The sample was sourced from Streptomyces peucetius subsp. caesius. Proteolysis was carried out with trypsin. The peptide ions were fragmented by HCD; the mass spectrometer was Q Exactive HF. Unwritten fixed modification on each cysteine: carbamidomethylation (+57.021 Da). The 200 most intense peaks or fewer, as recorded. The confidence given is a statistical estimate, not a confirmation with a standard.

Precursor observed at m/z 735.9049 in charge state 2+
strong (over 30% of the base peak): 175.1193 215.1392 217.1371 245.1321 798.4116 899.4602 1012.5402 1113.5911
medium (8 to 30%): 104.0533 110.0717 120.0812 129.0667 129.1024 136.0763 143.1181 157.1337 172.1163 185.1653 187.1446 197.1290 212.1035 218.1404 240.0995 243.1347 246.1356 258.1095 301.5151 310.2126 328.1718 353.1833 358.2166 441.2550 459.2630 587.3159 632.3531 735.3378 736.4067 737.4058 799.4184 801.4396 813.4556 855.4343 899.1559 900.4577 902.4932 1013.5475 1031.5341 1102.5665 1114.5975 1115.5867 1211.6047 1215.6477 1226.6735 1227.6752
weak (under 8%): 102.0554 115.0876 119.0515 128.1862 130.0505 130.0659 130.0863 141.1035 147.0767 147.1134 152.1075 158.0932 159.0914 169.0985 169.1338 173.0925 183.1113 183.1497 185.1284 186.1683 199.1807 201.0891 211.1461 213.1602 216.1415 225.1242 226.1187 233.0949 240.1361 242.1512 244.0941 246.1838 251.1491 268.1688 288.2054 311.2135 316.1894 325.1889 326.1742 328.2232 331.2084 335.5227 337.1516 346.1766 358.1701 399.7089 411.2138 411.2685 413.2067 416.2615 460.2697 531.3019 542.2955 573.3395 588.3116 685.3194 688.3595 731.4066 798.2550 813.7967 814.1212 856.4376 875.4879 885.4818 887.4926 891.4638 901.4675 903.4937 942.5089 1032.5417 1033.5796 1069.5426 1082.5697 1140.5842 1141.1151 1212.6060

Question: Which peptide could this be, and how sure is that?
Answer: MILTITPNPSLDR, 99%

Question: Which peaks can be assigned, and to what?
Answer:
104.0533: imm. M
158.0932: y1-NH3
175.1193: y1
187.1446: internal LT-CO
197.1290: internal LT-H2O
212.1035: internal PN
215.1392: internal LT
216.1415: internal LT 13C
217.1371: a2
218.1404: a2 13C
245.1321: b2
246.1356: b2 13C
310.2126: internal ILT-H2O
311.2135: internal ILT-H2O 13C
316.1894: internal TIT
328.2232: internal ILT
358.2166: b3
399.7089: y7^2
413.2067: internal PSLD
441.2550: b4-H2O
459.2630: b4
460.2697: b4 13C
587.3159: y5
798.4116: y7
799.4184: y7 13C
899.4602: y8
900.4577: y8 13C
901.4675: y8 13C2
1012.5402: y9
1013.5475: y9 13C
1113.5911: y10
1114.5975: y10 13C
1226.6735: y11
1227.6752: y11 13C
Probably mixed in: EQLAETLDEIGVR (2+), giving b2 258.1095, y3 331.2084, y5 573.3395, y6 688.3595, y8 902.4932, y9 1031.5341